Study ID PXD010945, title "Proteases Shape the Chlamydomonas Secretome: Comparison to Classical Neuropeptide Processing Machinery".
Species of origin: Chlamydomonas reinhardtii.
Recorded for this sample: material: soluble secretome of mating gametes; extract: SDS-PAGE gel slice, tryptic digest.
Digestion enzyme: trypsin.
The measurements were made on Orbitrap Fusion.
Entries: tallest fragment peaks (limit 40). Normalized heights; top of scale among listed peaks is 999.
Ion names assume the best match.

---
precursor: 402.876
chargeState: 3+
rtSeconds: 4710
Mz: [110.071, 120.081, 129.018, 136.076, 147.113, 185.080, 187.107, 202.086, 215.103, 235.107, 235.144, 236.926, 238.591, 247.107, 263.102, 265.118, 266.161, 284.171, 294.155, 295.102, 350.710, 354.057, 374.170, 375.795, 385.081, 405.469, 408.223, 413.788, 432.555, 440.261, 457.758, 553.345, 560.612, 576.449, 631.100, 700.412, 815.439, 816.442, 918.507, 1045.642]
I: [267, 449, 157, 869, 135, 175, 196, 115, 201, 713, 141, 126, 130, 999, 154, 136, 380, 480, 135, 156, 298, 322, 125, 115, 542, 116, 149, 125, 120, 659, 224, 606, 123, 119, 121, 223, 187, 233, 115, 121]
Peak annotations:
  147.113 y(1)
  284.171 y(2)
  440.261 y(4)
  553.345 y(5)
  700.412 y(6)
  350.710 y(6)^2+
  815.439 y(7)
  408.223 y(7)^2+
  457.758 y(8)^2+
  266.161 y(2)-H2O
  374.170 b(3)-H2O
  265.118 a(2)
  187.107 VD-CO internal
  215.103 VD internal
  235.107 DF-CO internal
  263.102 DF internal
  294.155 GVH internal
  110.071 imm. H
  120.081 imm. F
  136.076 imm. Y
Rank 1: EYVDFLGVHK
Posterior probability: 0.99
Modifications: none
Calculated monoisotopic mass: 1205.6081 Da
Cleavages seen: 7 of 9
Protein: Uncharacterized protein (CHLRE_06g283800v5, A0A2K3DPU1)
Protein positions: 624-633
Taxon: Chlamydomonas reinhardtii
Order not fixed by the main ion series: E1-Y2, G7-V8